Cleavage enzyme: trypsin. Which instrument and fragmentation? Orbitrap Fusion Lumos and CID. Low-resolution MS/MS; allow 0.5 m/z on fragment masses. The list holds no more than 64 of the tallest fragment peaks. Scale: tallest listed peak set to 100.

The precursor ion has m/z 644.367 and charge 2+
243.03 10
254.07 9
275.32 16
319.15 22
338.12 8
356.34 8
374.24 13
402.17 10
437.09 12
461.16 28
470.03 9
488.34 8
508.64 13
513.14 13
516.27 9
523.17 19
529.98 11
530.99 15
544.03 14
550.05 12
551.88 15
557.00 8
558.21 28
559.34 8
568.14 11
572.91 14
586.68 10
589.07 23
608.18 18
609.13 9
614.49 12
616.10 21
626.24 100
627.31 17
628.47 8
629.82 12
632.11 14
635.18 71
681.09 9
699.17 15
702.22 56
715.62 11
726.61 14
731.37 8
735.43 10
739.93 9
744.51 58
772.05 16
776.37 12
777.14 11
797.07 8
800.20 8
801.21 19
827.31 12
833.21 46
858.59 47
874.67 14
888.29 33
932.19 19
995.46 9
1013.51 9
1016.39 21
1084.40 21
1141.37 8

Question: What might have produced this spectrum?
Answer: {"ATVQSVLQSVAGK": "near certain"}

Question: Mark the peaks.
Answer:
254.07,b3-H2O+
374.24,y4+
461.16,y5+
470.03,b5-NH3+
508.64,y10++
558.21,y11++ or a6+
568.14,b6-H2O+
589.07,y6+
635.18,p-H2O++
699.17,b7+
702.22,y7+
801.21,y8+
827.31,b8+
888.29,y9+
995.46,b10-H2O+
1013.51,b10+
1016.39,y10+
1084.40,b11+
1141.37,b12+

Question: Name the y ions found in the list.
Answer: y4, y5, y6, y7, y8, y9 and y10.

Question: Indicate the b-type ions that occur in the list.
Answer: b7, b8, b10, b11 and b12.

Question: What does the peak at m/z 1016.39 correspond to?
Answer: You are looking at y10+ at m/z 1016.39, which corresponds to the last 10 residues (QSVLQSVAGK), charge 1+.